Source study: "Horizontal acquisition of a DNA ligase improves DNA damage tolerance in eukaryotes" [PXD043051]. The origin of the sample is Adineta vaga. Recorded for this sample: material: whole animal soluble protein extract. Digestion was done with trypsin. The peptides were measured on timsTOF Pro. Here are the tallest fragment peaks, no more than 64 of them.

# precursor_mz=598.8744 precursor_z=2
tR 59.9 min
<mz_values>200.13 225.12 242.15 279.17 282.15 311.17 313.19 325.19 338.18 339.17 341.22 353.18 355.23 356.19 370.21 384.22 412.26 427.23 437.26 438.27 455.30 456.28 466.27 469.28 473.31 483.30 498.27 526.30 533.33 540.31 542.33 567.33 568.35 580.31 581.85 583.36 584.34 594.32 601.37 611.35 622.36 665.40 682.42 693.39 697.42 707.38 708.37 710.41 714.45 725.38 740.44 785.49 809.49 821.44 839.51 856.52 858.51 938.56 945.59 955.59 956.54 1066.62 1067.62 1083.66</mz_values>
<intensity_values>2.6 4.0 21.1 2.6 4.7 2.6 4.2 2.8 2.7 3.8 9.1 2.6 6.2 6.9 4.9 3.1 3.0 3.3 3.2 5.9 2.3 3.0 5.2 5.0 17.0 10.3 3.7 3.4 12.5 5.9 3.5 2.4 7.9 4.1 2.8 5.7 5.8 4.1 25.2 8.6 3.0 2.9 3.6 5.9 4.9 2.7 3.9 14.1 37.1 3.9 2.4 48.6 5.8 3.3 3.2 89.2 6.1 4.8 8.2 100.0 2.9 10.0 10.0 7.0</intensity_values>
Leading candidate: IQVAALQNLVK
Estimated confidence: 0.80
Other contenders: IQVAAIQNLVK (0.20)
Neutral mass: 1195.734 Da
Annotated peaks, taking the likeliest candidate: 225.12: b2-17; 242.15: b2; 313.19: internal-ALQ; 341.22: b3; 355.23: internal-VAAL; 356.19: internal-LQN; 370.21: internal-QVAA; 384.22: internal-AALQ; 412.26: b4; 427.23: internal-ALQN; 455.30: y4-18; 456.28: y4-17; 466.27: b5-17; 469.28: internal-LQNL; 473.31: y4; 483.30: b5; 542.33: y10^2; 584.34: y5-17; 601.37: y5; 697.42: y6-17; 714.45: y6; 785.49: y7; 821.44: b8-17; 839.51: y8-17; 856.52: y8; 938.56: y9-17; 955.59: y9; 1066.62: y10-17; 1067.62: y10-17 M+1; 1083.66: y10